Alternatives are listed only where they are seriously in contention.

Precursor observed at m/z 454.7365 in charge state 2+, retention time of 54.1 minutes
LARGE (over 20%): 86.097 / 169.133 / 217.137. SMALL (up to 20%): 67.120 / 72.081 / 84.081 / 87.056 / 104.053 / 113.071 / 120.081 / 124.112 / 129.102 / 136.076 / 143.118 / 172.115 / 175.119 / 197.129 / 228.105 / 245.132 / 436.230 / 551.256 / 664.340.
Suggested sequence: LMIDNFR [98%]
Mods: none
Calculated mass: 907.4586 Da
Bonds covered: 4 of 6
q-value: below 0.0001
Residues the ladder does not order: L1-M2, N5-F6
Ion assignments: 86.097 -> imm(L/I), 87.056 -> imm(N), 104.053 -> imm(M), 120.081 -> imm(F), 175.119 -> y1, 217.137 -> a2, 245.132 -> b2, 436.230 -> y3, 551.256 -> y4, 664.340 -> y5

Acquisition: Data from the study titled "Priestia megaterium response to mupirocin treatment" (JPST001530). The origin of the sample is Priestia megaterium NBRC 15308 = ATCC 14581. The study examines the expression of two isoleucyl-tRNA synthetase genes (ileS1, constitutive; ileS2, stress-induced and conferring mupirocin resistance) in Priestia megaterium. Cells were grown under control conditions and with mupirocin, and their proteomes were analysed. Sample details: strain: NBRC 15308 (ATCC 14581). Protease: trypsin. Instrument used: Q Exactive.